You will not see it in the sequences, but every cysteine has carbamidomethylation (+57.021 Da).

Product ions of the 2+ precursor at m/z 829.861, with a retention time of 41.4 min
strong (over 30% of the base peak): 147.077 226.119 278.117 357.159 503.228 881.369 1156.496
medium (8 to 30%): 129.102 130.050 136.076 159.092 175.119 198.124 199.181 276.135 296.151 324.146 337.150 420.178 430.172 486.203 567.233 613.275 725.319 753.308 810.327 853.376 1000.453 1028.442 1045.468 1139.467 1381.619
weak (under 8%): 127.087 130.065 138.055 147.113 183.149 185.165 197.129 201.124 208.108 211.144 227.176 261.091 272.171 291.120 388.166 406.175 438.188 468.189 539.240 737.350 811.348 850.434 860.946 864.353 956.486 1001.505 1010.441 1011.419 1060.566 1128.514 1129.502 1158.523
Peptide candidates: {"HWNEWGAFQPQMQ": 0.99}
Modifications: none | Elemental formula: C76H99N21O20S | Matched intensity: 73% | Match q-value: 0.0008 | Protein: Beta-crystallin B1 (CRYBB1, P53674) | Neutral mass: 1657.707 Da | Residues the ladder does not order: H1-W2
Fragment matches: 130.050 (y1-NH3), 147.077 (y1), 159.092 (imm. W), 198.124 (internal QP-CO), 226.119 (internal QP), 261.091 (y2-NH3), 276.135 (internal FQ), 278.117 (y2), 296.151 (a2), 324.146 (b2), 357.159 (internal PQM), 388.166 (y3-H2O), 406.175 (y3), 420.178 (b3-H2O), 430.172 (internal WNE), 438.188 (b3), 486.203 (y4-NH3), 503.228 (y4), 539.240 (a4), 567.233 (b4), 725.319 (a5), 753.308 (b5), 810.327 (b6), 853.376 (a7), 881.369 (b7), 1011.419 (b8-NH3), 1028.442 (b8), 1139.467 (b9-NH3), 1156.496 (b9), 1381.619 (b11)

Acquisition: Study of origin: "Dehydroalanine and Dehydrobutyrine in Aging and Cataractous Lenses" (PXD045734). Sample organism: Homo sapiens. Conditions of this sample: material: lens fiber cells; extract: urea-insoluble fraction. Peptides were produced with trypsin as the protease. Instrument: Q Exactive, HCD.